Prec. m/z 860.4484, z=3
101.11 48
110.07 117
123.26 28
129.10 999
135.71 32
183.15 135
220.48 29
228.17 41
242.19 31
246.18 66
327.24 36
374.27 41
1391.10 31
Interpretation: KVVESAIANAEHNEGADIDELKVK
P(correct): 60%
Also possible: none of these, 40%
Observed mass: 2578.323 Da
Peak annotations:
| m/z | ion |
|---|---|
| 101.11 | a1+ |
| 110.07 | H immonium |
| 129.10 | y1-H2O+ |
| 228.17 | b2+ |
| 246.18 | y2+ |
| 327.24 | b3+ |
| 374.27 | y3+ |

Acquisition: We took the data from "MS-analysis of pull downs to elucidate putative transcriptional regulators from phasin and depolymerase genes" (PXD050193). The origin of the sample is Cupriavidus necator H16. Experimental condition: strain: Re2058/pCB113 (derived from H16); material: promoter pull-down eluate from crude protein extract; medium: mineral salts medium with canola oil and urea; treatment: promoter DNA pull-down. Proteins were digested with trypsin. The data come from Q Exactive HF. Peaks come from MaxQuant's processed lists, in which most multiply charged fragments are given as 1+.